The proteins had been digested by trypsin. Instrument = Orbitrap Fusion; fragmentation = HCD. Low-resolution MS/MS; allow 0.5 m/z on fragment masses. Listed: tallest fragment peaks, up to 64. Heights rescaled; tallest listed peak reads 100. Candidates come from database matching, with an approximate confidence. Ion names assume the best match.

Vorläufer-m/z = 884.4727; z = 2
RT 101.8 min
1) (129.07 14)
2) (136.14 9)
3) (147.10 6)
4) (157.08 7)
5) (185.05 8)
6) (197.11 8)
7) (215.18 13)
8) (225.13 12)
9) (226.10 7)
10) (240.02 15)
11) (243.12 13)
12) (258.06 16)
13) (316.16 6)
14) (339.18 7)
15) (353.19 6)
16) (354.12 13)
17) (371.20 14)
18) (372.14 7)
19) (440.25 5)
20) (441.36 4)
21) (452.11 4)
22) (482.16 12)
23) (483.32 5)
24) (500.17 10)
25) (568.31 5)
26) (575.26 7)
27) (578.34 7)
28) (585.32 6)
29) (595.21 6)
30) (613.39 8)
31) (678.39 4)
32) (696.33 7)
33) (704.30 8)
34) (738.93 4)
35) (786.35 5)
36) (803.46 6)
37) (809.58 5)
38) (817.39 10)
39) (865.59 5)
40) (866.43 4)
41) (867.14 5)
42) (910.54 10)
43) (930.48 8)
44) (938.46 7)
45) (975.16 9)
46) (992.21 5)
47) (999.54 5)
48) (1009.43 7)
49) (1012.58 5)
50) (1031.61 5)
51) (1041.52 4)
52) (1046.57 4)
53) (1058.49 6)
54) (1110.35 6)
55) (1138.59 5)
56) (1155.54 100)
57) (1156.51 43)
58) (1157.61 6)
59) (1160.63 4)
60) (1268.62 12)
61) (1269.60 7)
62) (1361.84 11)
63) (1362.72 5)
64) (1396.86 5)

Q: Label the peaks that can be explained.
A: 129.07 y1-H2O+, 147.10 y1+, 215.18 a2+, 225.13 b2-H2O+, 243.12 b2+, 354.12 b3-H2O+, 372.14 b3+, 482.16 b4-H2O+, 500.17 b4+, 575.26 y5+, 578.34 y10++, 585.32 a5+, 595.21 b5-H2O+, 613.39 b5+, 704.30 y6+, 817.39 y7+, 930.48 y8+, 1041.52 y9-NH3+, 1046.57 b9-H2O+, 1058.49 y9+, 1138.59 y10-NH3+, 1155.54 y10+, 1156.51 y10+ iso1, 1268.62 y11+, 1269.60 y11+ iso1, 1396.86 y12+

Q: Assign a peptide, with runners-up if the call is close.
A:
* ELEQLPQLLEDLEAK (0.99)

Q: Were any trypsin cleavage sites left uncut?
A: Zero.

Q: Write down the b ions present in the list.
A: b2, b3, b4 and b5.

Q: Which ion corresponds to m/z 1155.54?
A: Ion y10+ is the peak at m/z 1155.54: the last 10 residues (PQLLEDLEAK), charge 1+.

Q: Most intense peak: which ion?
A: The signal at m/z 1155.54 is annotated y10+: the last 10 residues (PQLLEDLEAK), charge 1+.